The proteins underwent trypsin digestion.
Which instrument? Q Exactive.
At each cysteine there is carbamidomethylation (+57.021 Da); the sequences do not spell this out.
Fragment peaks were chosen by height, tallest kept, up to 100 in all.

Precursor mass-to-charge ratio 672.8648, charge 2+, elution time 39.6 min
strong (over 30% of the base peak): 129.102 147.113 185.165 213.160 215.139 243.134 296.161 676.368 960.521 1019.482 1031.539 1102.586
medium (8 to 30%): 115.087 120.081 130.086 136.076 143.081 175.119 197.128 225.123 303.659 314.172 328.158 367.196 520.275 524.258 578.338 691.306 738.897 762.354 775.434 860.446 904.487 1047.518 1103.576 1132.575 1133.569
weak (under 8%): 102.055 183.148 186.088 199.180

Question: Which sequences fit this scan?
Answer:
- EIAAGQVGVEMLK (0.99)

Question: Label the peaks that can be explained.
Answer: 147.113: y(1) +K | 520.275: y(4) +EML | 676.368: y(6) +GV | 775.434: y(7) +V | 960.521: y(9) +GQ | 1031.539: y(10) +A | 1102.586: y(11) +A | 243.134: b(2) +EI | 314.172: b(3) +A | 129.102: y(1)-H2O | 130.086: y(1)-NH3 | 225.123: b(2)-H2O | 296.161: b(3)-H2O | 367.196: b(4)-H2O | 102.055: a(1) | 215.139: a(2) | 115.087: internal AA-CO | 143.081: internal AA | 186.088: internal GQ | 328.158: internal AAGQ

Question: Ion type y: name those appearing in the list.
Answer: y1, y4, y6, y7, y9, y10 and y11.

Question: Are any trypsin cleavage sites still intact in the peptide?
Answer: Zero.